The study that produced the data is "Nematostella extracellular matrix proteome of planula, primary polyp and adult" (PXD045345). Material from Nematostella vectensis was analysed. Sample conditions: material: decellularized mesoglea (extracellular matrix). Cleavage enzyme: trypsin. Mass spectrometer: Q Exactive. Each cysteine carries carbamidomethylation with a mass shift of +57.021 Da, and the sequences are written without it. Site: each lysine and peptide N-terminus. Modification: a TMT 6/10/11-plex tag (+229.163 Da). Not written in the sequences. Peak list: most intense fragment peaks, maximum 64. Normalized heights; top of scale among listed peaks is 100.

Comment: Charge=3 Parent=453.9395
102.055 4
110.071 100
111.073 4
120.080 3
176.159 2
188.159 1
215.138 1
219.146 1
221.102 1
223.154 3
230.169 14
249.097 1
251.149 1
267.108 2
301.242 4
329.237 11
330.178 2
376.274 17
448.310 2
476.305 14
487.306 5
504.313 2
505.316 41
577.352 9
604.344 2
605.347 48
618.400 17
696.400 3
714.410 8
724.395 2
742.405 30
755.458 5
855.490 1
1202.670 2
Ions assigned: y1 = 376.27 | y2 = 505.32 | y3 = 618.40 | y4 = 755.46 | b1 = 329.24 | b2 = 476.31 | b3 = 605.35 | b4 = 742.41 | b5 = 855.49 | y2-H2O = 487.31 | b4-H2O = 724.40 | a1 = 301.24 | a2 = 448.31 | a3 = 577.35 | a4 = 714.41 | int(HI-CO) = 223.15 | int(EH-H2O) = 249.10 | int(HI) = 251.15 | int(EH) = 267.11 | immonium E = 102.06 | immonium H = 110.07 | immonium F = 120.08 | intact tag = 230.17 | immonium H isotope = 111.07
Leading candidate: VFEHIEK - 99%
PTMs: only the fixed ones | Molecular formula: C58[13C]8H104N12[15N]2O16 | Monoisotopic mass: 1358.7964 Da | Precursor error: +0.2 ppm | Cleavages seen: 6 of 6 | From protein: Peptidase M20 dimerisation domain-containing protein (NEMVEDRAFT_v1g183701, A7RZC0) | Observed mass: 1358.797 Da | Stretches of unproven order: none